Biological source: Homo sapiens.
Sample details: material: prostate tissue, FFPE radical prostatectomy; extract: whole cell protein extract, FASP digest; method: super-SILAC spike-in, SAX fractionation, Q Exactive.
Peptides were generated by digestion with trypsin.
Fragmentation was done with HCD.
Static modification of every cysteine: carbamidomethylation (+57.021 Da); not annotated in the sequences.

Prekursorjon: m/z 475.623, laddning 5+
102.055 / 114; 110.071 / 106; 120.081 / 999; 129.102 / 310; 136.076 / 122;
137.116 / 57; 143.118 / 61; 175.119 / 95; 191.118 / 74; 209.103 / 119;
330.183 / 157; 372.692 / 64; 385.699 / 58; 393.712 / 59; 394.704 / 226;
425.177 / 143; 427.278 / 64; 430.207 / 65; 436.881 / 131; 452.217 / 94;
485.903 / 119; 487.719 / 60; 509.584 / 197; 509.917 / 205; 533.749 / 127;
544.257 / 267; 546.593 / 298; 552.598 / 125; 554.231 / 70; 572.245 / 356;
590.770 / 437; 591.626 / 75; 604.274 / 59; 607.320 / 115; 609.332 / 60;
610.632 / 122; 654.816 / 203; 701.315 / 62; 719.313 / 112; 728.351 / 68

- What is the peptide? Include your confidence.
  AHTDFFEAFKNYDESGSPRR
Confidence: very high

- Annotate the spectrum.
  120.081: immonium F | 590.770: y10++ | 572.245: b5+ | 394.704: y7++ | 509.917: y13+++ iso1 | 509.584: y13+++ | 330.183: y6++ | 425.177: b4+ | 436.881: y11+++ | 533.749: y9++ | 552.598: y14+++ | 136.076: immonium Y | 485.903: y12+++ | 209.103: b2+ | 102.055: immonium E | 719.313: b6+ | 110.071: immonium H | 175.119: y1+ | 452.217: y8++ | 554.231: b5-H2O+ | 728.351: y12++ | 385.699: y7-H2O++

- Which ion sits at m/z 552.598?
  The ion y14+++ gives the peak at m/z 552.598; it corresponds to the last 14 residues (EAFKNYDESGSPRR), charge 3+.

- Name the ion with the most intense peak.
  mz=120.081; ion=immonium F; description=the immonium ion of phenylalanine